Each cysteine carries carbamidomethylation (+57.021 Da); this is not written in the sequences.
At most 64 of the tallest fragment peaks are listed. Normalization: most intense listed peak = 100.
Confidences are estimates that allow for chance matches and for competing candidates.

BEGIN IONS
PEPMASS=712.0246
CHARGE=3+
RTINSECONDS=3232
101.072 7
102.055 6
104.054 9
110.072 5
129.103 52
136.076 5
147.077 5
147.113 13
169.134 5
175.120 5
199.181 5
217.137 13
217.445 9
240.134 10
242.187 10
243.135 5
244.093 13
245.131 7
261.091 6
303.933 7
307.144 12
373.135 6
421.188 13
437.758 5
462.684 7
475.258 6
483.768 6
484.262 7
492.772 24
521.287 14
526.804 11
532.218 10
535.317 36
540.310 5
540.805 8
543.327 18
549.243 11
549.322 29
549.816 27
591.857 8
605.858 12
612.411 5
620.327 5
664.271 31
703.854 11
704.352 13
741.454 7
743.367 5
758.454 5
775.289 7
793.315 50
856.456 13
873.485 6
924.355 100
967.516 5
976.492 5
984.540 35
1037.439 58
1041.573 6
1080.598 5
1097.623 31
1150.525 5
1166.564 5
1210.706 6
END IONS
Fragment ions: 147.113 = y1 +K; 307.144 = y2 +C; 421.188 = y3 +N; 549.243 = y4 +Q; 664.271 = y5 +D; 793.315 = y6 +E; 924.355 = y7 +M; 462.684 = y7²⁺; 1037.439 = y8 +I; 1150.525 = y9 +I; 242.187 = b2 +LK; 612.411 = b5 +KLE; 741.454 = b6 +E; 984.540 = b8 +DQ; 492.772 = b8²⁺; 1097.623 = b9 +I; 549.322 = b9²⁺; 1210.706 = b10 +I; 605.858 = b10²⁺; 129.103 = y1-H2O; 532.218 = y4-NH3; 967.516 = b8-NH3; 483.768 = b8-H2O²⁺; 484.262 = b8-NH3²⁺; 1080.598 = b9-NH3; 540.310 = b9-H2O²⁺; 540.805 = b9-NH3²⁺; 217.137 = int(IM-CO); 243.135 = int(LE); 244.093 = int(DQ); 245.131 = int(IM); 261.091 = int(ME); 373.135 = int(EDQ); 101.072 = Imm-Q; 102.055 = Imm-E; 104.054 = Imm-M
Best match: LKKLEEDQIIMEDQNCK (prob. 99%)
Modified residues: only the fixed ones
Molecular formula: C89H152N24O32S2
Calculated mass: 2133.0446 Da
Intensity explained: 71%
Backbone bonds with an ion: 12 of 16
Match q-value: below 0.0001
Organism: Mus musculus
Order not shown by the fragments: L1-K2, K3-E5, D7-Q8

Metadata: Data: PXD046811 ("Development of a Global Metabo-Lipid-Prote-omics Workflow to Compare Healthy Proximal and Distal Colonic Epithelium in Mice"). The sample is from Mus musculus. The proteins had been digested by trypsin. Precursors were fragmented using HCD; instrument: Q Exactive HF-X.